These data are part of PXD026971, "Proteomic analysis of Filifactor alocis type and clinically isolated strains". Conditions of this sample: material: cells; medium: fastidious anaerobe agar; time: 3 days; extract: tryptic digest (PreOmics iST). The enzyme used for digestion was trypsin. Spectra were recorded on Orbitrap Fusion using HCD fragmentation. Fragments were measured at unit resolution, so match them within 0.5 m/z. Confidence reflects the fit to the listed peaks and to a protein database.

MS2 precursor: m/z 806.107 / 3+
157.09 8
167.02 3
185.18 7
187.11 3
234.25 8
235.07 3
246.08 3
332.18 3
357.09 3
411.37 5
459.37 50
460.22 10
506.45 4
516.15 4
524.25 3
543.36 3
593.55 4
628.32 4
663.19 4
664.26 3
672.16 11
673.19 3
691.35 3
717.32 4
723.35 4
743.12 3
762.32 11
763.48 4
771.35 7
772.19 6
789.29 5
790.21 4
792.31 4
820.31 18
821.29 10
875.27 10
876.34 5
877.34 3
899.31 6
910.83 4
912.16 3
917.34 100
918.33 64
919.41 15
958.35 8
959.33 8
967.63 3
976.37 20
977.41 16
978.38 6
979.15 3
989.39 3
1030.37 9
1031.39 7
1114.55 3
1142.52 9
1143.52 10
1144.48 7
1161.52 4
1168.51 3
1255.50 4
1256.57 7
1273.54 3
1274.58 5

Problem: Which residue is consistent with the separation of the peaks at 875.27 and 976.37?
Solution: Observed 101.10, residue mass 101.05, matched to threonine (T).

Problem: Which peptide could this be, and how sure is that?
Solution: ALFSDEVLTPSILLPPGQYEVK - 99%

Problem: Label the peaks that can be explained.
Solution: 157.09 (a2), 167.02 (b2-H2O), 246.08 (y2), 332.18 (b3), 357.09 (y3-H2O), 459.37 (y8²⁺), 663.19 (b6), 672.16 (y12²⁺), 723.35 (y6), 762.32 (b7 or y14-H2O²⁺), 771.35 (y14²⁺), 820.31 (y7), 821.29 (y7+i), 875.27 (b8), 876.34 (b8+i), 899.31 (y8-H2O), 917.34 (y8), 918.33 (y8+i), 958.35 (b9-H2O), 976.37 (b9), 977.41 (b9+i), 1030.37 (y9), 1031.39 (y9+i), 1142.52 (b11-H2O), 1143.52 (y10), 1144.48 (y10+i), 1255.50 (b12-H2O), 1256.57 (y11), 1273.54 (b12)